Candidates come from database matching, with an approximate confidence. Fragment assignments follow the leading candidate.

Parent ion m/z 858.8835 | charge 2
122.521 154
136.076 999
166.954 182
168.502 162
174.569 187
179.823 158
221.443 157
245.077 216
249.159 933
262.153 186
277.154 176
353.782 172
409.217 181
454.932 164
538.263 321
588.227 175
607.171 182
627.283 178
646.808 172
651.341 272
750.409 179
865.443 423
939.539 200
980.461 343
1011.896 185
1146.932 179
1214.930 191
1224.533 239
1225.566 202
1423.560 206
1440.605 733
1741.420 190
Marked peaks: 409.217 y3 +SFR, 980.461 y8, 1224.533 y10 +DE, 1440.605 y12 +SE, 277.154 b2 +IY, 249.159 a2, 245.077 internal ED, 136.076 imm Y
Call: IYSEDEEDVLDSFR (90%)
PTMs: none; Formula: C74H109N17O30; Monoisotopic mass: 1715.7526 Da; Error: -0.1 ppm; Share of listed intensity explained: 44%; Bond coverage: 4 of 13; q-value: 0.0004; From protein: Ig-like domain-containing protein (LOC115567109, A0A671XIU5); Location: 73-86; Measured neutral mass: 1715.752 Da

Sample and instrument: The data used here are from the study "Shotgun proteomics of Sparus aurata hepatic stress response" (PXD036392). Sample: Sparus aurata. Proteolytic enzyme: trypsin. Run on Q Exactive.